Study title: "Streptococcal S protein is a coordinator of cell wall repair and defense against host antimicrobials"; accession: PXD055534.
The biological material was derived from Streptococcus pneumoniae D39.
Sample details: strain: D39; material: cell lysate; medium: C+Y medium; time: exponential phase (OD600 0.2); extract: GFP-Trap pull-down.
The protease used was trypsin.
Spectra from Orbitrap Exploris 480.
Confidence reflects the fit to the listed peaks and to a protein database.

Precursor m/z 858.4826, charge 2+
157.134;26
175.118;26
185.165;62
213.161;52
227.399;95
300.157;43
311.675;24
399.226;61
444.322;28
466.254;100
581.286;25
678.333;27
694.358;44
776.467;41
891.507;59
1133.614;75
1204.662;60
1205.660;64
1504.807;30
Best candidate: VIGEIAELDGQFAIIK (prob. 90%)
Formula: C79H130N18O24
Calculated monoisotopic mass: 1714.9505 Da
Backbone bonds with an ion: 7 of 15
Source protein: Branched-chain amino acid aminotransferase (SPD_0754, A0A0H2ZPF4)
Organism: Streptococcus pneumoniae
Observed mass: 1714.951 Da
Order not shown by the fragments: V1-I2, G3-E4, E7-L8, G10-F12, A13-K16
Fragment assignments:
157.134;26 [unknown]
175.118;26 [unknown]
185.165;62 [a2]
213.161;52 [b2]
227.399;95 [unknown]
300.157;43 [int(IGE)]
311.675;24 [unknown]
399.226;61 [b4]
444.322;28 [y4]
466.254;100 [unknown]
581.286;25 [unknown]
678.333;27 [unknown]
694.358;44 [unknown]
776.467;41 [y7]
891.507;59 [y8]
1133.614;75 [y10]
1204.662;60 [y11]
1205.660;64 [y11 M+1]
1504.807;30 [unknown]